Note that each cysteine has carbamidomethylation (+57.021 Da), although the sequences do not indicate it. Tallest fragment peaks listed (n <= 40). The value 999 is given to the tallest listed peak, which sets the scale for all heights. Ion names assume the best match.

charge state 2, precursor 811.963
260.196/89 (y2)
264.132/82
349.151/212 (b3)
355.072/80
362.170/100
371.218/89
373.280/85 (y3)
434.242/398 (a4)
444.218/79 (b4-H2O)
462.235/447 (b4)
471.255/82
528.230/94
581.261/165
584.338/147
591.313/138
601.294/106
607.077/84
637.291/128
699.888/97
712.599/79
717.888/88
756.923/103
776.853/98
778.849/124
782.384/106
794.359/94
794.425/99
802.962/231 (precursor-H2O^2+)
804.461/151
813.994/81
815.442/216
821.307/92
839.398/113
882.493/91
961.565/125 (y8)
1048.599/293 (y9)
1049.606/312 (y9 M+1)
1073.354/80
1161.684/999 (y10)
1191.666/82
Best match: FSNIISQTLM(+15.99)VLLK
P(correct): 90%
Modifications: oxidation on M10 | Intensity explained: 51% | Backbone bonds with an ion: 6 of 13 | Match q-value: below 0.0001 | Measured neutral mass: 1621.911 Da

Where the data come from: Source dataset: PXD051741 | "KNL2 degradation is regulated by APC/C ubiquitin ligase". Source organism: Arabidopsis thaliana. Experimental condition: extract: IgG bead affinity purification, in-gel tryptic digest. Peptides were produced with trypsin as the protease. The data come from maXis.